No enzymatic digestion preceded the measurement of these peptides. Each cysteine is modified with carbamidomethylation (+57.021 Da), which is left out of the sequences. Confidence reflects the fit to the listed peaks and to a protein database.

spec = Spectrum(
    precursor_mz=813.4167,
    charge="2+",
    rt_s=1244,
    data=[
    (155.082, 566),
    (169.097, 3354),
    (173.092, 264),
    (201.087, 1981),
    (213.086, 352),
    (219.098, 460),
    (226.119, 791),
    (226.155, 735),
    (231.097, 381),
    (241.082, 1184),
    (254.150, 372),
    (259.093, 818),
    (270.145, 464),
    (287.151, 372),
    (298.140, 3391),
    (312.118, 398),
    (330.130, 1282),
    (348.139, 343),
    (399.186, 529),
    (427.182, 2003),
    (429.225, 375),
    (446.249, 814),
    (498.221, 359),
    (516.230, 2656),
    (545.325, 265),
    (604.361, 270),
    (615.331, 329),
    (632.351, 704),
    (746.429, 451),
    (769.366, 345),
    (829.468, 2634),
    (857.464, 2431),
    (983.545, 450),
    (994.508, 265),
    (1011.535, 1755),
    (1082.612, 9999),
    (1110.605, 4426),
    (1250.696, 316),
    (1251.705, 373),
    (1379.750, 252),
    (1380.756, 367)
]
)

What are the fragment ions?
| m/z | ion |
|---|---|
| 201.087 | y2-H2O+ |
| 219.098 | y2+ |
| 254.150 | internal-PGV |
| 298.140 | internal-PAE |
| 330.130 | y3-H2O+ |
| 348.139 | y3+ |
| 427.182 | internal-PAEE |
| 429.225 | b4-NH3+ |
| 446.249 | b4+ |
| 498.221 | y5-H2O+ |
| 516.230 | y5+ |
| 545.325 | b5+ |
| 615.331 | b6-NH3+ |
| 632.351 | b6+ |
| 769.366 | y8+ |
| 829.468 | a8+ |
| 857.464 | b8+ |
| 983.545 | a10+ |
| 994.508 | b10-NH3+ |
| 1011.535 | b10+ |
| 1082.612 | a11+ |
| 1110.605 | b11+ |

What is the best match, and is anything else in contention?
{"AAFRVSPQPGVPAEEA": "very high, 99%"}

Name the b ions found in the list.
b4, b5, b6, b8, b10 and b11.

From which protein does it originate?
Ribulose bisphosphate carboxylase large chain (rbcL, P04991, Medicago sativa), residues 38 to 53 (not unique: other genes encoding it, 8).

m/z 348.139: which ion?
The peak at m/z 348.139 is the ion y3+, which here means the last 3 residues (EEA), charge 1+.

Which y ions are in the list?
y2, y3, y5 and y8.